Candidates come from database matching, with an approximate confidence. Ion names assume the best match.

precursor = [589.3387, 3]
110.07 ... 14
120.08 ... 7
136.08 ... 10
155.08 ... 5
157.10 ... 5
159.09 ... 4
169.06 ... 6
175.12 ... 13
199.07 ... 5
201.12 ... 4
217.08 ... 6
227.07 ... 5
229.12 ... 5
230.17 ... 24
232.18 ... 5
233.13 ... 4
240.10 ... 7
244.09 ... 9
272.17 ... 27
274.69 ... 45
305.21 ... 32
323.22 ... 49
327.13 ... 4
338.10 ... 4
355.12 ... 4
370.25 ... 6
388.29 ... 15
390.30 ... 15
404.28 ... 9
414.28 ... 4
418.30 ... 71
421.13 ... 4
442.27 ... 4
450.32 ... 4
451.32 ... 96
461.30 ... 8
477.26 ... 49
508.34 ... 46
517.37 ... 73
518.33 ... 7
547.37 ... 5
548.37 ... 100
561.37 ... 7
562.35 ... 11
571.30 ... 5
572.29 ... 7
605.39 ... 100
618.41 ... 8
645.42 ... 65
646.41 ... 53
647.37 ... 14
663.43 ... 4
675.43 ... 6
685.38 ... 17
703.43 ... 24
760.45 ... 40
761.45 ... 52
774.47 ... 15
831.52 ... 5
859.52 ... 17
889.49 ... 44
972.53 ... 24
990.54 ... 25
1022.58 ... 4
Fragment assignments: 199.07 [int DT-H2O] | 201.12 [int VE-CO] | 217.08 [int DT] | 229.12 [int VE] | 244.09 [int QD] | 274.69 [y2(2+)] | 305.21 [intact tag] | 323.22 [y3(2+)] | 390.30 [a1] | 418.30 [b1] | 451.32 [y1] | 517.37 [b2] | 548.37 [y2] | 618.41 [a3] | 645.42 [y3] | 646.41 [b3] | 774.47 [b4] | 889.49 [b5] | 972.53 [b6-H2O] | 990.54 [b6]
Ranked matches:
#1 (tmtpro)-IVEQDTMPPK(tmtpro) | firm, 99%
Mods: a TMTpro tag on the N-terminus and a TMTpro tag on K10; Calculated monoisotopic mass: 1764.9941 Da; Precursor error: +0.1 ppm; Share of listed intensity explained: 54%; Bond coverage: 9 of 9; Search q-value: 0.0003; Stretches of unproven order: none
Looks chimeric with: (tmtpro)-GDIIGVEGNPGK(tmtpro), 3+, precursor 588.68. Ions: 477.26 [b2] | 508.34 [y2] | 605.39 [y3] | 703.43 [b4] | 760.45 [b5] | 859.52 [b6]

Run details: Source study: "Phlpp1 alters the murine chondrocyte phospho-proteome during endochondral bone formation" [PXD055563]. The biological material was derived from Mus musculus. The sample: material: chondrocytes; extract: total protein (unenriched); fraction: 02. Peptides were produced with trypsin as the protease. Analysis was carried out on Orbitrap Fusion Lumos.